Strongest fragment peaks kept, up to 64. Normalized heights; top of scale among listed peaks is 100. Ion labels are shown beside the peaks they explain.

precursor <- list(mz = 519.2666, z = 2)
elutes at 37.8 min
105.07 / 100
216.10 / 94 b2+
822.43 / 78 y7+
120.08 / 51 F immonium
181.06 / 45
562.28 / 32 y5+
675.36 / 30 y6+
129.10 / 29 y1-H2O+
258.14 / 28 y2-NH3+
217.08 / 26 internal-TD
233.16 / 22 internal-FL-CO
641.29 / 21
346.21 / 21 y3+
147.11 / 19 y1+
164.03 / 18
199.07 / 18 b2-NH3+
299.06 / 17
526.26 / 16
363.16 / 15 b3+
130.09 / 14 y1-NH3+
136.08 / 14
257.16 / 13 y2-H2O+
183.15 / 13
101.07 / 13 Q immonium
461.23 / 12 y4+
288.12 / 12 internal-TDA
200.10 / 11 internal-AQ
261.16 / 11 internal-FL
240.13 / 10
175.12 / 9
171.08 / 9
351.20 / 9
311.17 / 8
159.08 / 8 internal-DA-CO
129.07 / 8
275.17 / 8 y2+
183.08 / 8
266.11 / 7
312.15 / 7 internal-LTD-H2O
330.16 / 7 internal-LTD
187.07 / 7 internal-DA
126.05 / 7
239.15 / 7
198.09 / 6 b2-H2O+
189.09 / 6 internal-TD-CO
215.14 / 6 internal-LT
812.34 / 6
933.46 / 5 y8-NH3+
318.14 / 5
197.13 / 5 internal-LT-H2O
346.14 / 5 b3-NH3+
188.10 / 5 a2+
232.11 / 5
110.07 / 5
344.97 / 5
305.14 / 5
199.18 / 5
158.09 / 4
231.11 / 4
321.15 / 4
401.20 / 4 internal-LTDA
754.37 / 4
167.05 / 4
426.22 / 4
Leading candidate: SQFLTDAQK
ID confidence: 99%
Other candidates: -
PTMs: none
Error: -0.3 ppm
Matched intensity: 62%
Backbone bonds with an ion: 7 of 8
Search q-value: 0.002
Observed mass: 1036.519 Da
Residues whose order the peaks leave open: S1-Q2

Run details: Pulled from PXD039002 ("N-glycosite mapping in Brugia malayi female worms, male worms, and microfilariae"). The sample material stems from Brugia malayi. The sample: material: microfilariae; time: microfilariae; treatment: PNGase F deglycosylation in 18O water; extract: total tryptic peptides (no enrichment). Protease: trypsin. The instrument in this experiment was Q Exactive; ions were fragmented by HCD.